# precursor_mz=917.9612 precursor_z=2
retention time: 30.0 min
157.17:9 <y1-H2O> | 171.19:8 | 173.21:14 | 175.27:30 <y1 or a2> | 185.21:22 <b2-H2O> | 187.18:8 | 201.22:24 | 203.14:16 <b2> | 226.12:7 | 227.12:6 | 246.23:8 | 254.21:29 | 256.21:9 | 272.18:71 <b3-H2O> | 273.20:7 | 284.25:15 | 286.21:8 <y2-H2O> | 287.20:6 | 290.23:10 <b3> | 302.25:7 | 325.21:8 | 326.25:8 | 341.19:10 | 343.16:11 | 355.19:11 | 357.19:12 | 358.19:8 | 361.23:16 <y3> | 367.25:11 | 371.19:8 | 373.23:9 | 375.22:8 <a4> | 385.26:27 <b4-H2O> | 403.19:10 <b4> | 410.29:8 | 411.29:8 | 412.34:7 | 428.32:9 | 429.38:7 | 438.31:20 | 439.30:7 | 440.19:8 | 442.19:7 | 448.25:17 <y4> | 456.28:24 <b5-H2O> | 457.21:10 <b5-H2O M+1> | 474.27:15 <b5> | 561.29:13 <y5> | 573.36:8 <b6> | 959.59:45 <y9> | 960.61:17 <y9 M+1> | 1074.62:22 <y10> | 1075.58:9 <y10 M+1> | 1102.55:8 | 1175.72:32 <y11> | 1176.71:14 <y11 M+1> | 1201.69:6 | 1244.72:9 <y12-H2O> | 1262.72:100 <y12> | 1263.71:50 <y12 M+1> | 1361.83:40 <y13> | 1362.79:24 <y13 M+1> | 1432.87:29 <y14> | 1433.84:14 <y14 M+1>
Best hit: TTSLAVSTDGNNLLSGER (99%)
Monoisotopic mass: 1833.9068 Da | Error: +0.6 ppm | Cleavages seen: 11 of 17 | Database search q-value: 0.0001 | Source protein: WD repeat-containing protein 43 (LOC409353, A0A7M7GYA2) | Protein positions: 158-175 | Precursor neutral mass: 1833.908 Da | Order not shown by the fragments: G10-L13, G16-R18

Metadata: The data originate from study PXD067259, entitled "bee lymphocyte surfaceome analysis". Material from Apis mellifera was analysed. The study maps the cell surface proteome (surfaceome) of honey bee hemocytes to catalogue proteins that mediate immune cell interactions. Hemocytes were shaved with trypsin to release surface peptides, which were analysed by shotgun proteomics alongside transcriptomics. Sample details: material: hemocytes; extract: cell-surface tryptic shaving peptides. Proteins were subjected to digestion with trypsin. Spectra were acquired by HCD fragmentation; the instrument was Orbitrap Exploris 240. The fragment scans are low resolution (about ±0.5 m/z).